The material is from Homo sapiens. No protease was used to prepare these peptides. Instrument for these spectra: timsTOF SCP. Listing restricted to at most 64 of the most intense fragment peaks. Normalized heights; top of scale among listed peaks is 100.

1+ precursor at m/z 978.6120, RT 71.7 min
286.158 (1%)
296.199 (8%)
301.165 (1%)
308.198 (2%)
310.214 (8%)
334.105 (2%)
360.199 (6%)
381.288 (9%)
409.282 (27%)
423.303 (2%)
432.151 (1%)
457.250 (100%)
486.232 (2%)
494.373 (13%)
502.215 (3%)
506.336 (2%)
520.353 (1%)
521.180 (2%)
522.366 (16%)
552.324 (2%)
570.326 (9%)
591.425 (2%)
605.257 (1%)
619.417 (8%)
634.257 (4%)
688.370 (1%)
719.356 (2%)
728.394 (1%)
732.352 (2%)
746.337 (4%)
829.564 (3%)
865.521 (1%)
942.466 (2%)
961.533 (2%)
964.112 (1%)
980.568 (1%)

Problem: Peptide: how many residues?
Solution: It has 9 residues.

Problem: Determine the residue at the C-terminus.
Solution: Residue: methionine (M).

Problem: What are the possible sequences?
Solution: LPVVLPPIM
Estimated confidence: secure, 99%

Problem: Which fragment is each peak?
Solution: internal-PVV 296.199; internal-LPP 308.198; b3 310.214; y3 360.199; a4 381.288; b4 409.282; y4 457.250; a5 494.373; internal-PVVLP 506.336; b5 522.366; y5 570.326; a6 591.425; b6 619.417; b8 829.564; y8 865.521

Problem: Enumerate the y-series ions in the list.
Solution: y3, y4, y5 and y8.

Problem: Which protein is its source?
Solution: Intersectin-2 (ITSN2, Q9NZM3), residues 95 to 103.